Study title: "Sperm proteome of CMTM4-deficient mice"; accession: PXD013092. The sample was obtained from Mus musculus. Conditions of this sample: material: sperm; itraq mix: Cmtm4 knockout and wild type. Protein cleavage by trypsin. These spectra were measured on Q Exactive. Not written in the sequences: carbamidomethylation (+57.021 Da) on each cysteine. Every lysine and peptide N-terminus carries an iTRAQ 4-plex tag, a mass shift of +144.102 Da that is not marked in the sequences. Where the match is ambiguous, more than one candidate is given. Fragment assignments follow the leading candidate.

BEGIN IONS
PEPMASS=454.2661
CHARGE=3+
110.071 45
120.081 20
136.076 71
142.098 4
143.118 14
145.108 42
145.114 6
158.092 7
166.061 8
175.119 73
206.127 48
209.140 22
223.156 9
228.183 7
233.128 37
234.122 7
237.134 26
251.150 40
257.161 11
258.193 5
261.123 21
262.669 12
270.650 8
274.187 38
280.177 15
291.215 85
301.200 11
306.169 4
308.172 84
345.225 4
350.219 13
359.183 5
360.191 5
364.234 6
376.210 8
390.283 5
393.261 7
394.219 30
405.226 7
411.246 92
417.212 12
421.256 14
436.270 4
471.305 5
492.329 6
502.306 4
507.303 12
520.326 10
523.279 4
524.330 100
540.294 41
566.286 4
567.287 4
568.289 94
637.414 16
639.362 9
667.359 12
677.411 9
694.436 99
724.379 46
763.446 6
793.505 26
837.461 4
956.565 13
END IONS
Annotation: y1 175.119; y2 274.187; y3 411.246; y3^2+ 206.127; y4 524.330; y4^2+ 262.669; y5 637.414; y6 694.436; y7 793.505; y8 956.565; b1 308.172; b2 405.226; b3 568.289; b4 667.359; b5 724.379; b6 837.461; y1-NH3 158.092; y2-NH3 257.161; y3-NH3 394.219; y4-NH3 507.303; y6-NH3 677.411; a1 280.177; a3 540.294; a4 639.362; int HV-CO 209.140; int LH-CO 223.156; int PY-CO 233.128; int HV 237.134; int LH 251.150; int PY 261.123; int LHV 350.219; int PYV 360.191; int ILH 364.234; int PYVG 417.212; int GILH 421.256; immonium H 110.071; immonium Y 136.076; cleaved tag 145.108
Match: YPYVGILHVR (prob. 99%)
Modified residues: only the fixed ones | Formula: C63[13C]3H101N16[15N]O14 | Matched intensity: 83% | Bonds covered: 9 of 9 | Organism: Mus musculus | Residues the ladder does not order: none